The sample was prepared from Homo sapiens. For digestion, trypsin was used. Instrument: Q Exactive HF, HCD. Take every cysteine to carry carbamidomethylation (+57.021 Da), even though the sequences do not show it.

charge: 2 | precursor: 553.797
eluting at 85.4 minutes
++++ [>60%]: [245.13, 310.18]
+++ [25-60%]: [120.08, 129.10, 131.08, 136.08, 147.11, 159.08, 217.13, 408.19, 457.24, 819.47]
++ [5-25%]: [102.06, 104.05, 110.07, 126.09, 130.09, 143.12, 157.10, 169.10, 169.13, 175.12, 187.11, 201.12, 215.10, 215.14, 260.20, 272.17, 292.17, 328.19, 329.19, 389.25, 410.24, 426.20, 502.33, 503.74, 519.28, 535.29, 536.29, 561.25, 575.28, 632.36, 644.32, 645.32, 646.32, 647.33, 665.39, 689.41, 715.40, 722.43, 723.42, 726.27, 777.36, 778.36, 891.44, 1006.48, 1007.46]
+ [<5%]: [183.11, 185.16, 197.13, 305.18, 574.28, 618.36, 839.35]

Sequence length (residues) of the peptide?
10 residues in total.

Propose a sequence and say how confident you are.
SAEPGYLLTR
Conf.: very high
Alternatives: nothing close

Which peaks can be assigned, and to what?
102.06 (imm. E), 131.08 (a2), 136.08 (imm. Y), 159.08 (b2), 175.12 (y1), 389.25 (y3), 410.24 (y7++), 502.33 (y4), 665.39 (y5), 722.43 (y6), 819.47 (y7)

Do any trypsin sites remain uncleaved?
None were missed.

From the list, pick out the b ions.
b2.